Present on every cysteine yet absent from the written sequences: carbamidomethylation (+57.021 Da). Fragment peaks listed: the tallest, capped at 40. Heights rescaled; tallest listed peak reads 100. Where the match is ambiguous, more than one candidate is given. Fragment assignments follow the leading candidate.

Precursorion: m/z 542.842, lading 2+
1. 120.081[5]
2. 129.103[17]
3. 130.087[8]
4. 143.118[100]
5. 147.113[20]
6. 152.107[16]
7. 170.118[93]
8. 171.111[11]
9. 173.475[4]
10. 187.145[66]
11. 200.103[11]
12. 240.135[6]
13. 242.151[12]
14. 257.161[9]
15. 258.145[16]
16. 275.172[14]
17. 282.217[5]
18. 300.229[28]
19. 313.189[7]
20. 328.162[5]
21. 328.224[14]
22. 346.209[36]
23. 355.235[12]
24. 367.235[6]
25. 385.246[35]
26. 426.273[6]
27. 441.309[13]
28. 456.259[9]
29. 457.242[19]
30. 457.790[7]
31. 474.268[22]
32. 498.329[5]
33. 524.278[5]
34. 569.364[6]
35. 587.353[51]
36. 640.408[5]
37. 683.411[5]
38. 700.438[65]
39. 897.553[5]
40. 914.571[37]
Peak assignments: 147.113: y1 +K, 275.172: y2 +Q, 346.209: y3 +A, 474.268: y4 +Q, 587.353: y5 +L, 700.438: y6 +L, 914.571: y7 +K(+86.04), 457.790: y7++, 171.111: b2 +GI, 385.246: b3 +K(+86.04), 498.329: b4 +L, 129.103: y1-H2O, 130.087: y1-NH3, 257.161: y2-H2O, 258.145: y2-NH3, 456.259: y4-H2O, 457.242: y4-NH3, 683.411: y6-NH3, 367.235: b3-H2O, 143.118: a2, 200.103: internal-QA, 242.151: internal-LQ, 300.229: internal-IK(+86.04)-CO, 313.189: internal-LQA, 328.162: internal-QAQ, 328.224: internal-IK(+86.04), 355.235: internal-LLQ, 426.273: internal-LLQA, 441.309: internal-IK(+86.04)L, 569.364: internal-K(+86.04)LLQ
Possible peptides: {"GIK(+86.04)LLQAQK": "90%"}
Formula: C49H89N13O14
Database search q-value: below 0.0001
Protein match: Spectrin alpha chain, non-erythrocytic 1 (Sptan1, P16546)
Location: 142-150
Protein's organism: Mus musculus

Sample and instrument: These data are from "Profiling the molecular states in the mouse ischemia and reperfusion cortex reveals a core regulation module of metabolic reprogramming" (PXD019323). The sample is from Mus musculus. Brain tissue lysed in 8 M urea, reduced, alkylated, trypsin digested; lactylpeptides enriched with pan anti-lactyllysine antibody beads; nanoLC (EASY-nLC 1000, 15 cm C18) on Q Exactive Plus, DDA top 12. Protease used: trypsin. Acquisition details: instrument Q Exactive Plus, fragmentation HCD.